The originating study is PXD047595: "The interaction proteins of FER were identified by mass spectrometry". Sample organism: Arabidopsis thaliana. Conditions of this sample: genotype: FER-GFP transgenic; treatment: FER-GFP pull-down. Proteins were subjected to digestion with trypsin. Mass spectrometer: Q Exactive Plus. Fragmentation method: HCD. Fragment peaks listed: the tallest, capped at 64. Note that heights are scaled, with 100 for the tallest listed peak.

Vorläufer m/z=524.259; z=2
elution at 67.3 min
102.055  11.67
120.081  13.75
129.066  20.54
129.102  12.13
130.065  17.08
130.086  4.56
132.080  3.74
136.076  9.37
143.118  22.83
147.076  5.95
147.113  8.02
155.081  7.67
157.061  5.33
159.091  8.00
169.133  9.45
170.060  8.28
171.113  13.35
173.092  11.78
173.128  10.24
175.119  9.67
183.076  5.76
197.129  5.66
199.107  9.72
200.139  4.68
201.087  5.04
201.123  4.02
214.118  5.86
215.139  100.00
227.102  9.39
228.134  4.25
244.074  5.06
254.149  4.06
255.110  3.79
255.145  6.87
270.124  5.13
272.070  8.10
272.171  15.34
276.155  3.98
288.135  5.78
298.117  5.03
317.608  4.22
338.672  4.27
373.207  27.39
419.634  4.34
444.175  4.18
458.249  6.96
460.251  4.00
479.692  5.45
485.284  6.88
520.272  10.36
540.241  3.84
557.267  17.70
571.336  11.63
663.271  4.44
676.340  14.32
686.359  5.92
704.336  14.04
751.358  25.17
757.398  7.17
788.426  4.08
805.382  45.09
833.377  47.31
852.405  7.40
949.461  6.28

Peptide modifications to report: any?
Negative.

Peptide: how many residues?
9 amino acid residues.

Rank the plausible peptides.
GIDRDFEPV [fairly confident, 95%]

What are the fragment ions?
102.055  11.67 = immonium E
120.081  13.75 = immonium F
129.066  20.54 = ?
129.102  12.13 = ?
130.065  17.08 = ?
130.086  4.56 = ?
132.080  3.74 = ?
136.076  9.37 = ?
143.118  22.83 = a2
147.076  5.95 = ?
147.113  8.02 = ?
155.081  7.67 = ?
157.061  5.33 = ?
159.091  8.00 = ?
169.133  9.45 = ?
170.060  8.28 = ?
171.113  13.35 = b2
173.092  11.78 = ?
173.128  10.24 = ?
175.119  9.67 = ?
183.076  5.76 = ?
197.129  5.66 = y2-H2O
199.107  9.72 = ?
200.139  4.68 = ?
201.087  5.04 = ?
201.123  4.02 = ?
214.118  5.86 = ?
215.139  100.00 = y2
227.102  9.39 = ?
228.134  4.25 = ?
244.074  5.06 = ?
254.149  4.06 = ?
255.110  3.79 = ?
255.145  6.87 = ?
270.124  5.13 = ?
272.070  8.10 = ?
272.171  15.34 = ?
276.155  3.98 = ?
288.135  5.78 = ?
298.117  5.03 = ?
317.608  4.22 = ?
338.672  4.27 = ?
373.207  27.39 = ?
419.634  4.34 = ?
444.175  4.18 = ?
458.249  6.96 = ?
460.251  4.00 = ?
479.692  5.45 = ?
485.284  6.88 = ?
520.272  10.36 = ?
540.241  3.84 = b5-NH3
557.267  17.70 = b5
571.336  11.63 = ?
663.271  4.44 = ?
676.340  14.32 = a6
686.359  5.92 = ?
704.336  14.04 = b6
751.358  25.17 = ?
757.398  7.17 = ?
788.426  4.08 = ?
805.382  45.09 = a7
833.377  47.31 = b7
852.405  7.40 = ?
949.461  6.28 = ?